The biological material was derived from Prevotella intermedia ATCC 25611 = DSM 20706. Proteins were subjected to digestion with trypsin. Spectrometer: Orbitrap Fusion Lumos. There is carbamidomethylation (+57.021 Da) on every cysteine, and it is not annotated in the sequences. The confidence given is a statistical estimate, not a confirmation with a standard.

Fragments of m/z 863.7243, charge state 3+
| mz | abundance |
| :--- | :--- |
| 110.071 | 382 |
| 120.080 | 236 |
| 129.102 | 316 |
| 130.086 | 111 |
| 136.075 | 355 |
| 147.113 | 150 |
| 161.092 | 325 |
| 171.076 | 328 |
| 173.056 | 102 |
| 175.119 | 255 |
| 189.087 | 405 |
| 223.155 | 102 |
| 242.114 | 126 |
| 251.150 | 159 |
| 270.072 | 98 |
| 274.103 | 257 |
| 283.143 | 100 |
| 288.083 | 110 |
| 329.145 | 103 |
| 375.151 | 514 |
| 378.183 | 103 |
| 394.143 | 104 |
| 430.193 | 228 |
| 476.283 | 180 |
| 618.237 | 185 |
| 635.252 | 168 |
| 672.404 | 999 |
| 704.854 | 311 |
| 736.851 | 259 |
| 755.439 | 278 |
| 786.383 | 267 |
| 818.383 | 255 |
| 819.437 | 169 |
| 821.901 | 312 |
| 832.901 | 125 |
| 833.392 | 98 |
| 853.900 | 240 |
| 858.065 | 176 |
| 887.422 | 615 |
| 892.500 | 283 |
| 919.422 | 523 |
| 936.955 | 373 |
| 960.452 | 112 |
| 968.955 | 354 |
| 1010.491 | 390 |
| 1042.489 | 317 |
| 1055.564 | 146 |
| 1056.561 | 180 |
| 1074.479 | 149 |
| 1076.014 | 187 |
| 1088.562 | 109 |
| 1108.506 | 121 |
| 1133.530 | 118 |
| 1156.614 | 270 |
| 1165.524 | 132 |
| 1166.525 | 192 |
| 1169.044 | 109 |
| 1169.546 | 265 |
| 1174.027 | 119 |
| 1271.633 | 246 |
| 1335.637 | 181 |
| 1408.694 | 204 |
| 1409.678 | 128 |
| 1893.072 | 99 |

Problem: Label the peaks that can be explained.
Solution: [(672.40, "y6"), (887.42, "y15-CH4SO++"), (919.42, "y15++"), (375.15, "b4"), (189.09, "b2"), (1010.49, "y17-CH4SO++"), (110.07, "imm(H)"), (936.96, "y16-CH4SO++"), (136.08, "imm(Y)"), (968.96, "y16++"), (171.08, "b2-H2O"), (161.09, "a2"), (1042.49, "y17++"), (821.90, "y14-CH4SO++"), (704.85, "y12-CH4SO++"), (892.50, "y8-CH4SO"), (755.44, "y7-CH4SO"), (1156.61, "y10-CH4SO"), (786.38, "y13-CH4SO++"), (736.85, "y12++"), (274.10, "int(SAD)"), (175.12, "y1"), (818.38, "y13++"), (1271.63, "y11-CH4SO"), (853.90, "y14++"), (120.08, "imm(F)"), (1408.69, "y12-CH4SO"), (1335.64, "y11"), (1056.56, "y9-CH4SO M+1"), (476.28, "y4"), (819.44, "y7"), (635.25, "b6-H2O"), (1055.56, "y9-CH4SO"), (1165.52, "y19++"), (242.11, "b3-H2O"), (1133.53, "y19-CH4SO++"), (394.14, "int(DMF)"), (378.18, "int(MFV)")]

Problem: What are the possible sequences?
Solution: TSADMFVMAYHDTYHM(ox)PVSITR
Match probability: 99%
Alternative assignments: -

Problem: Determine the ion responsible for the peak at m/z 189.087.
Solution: The ion b2 accounts for m/z 189.087: the first 2 residues (TS), charge 1+.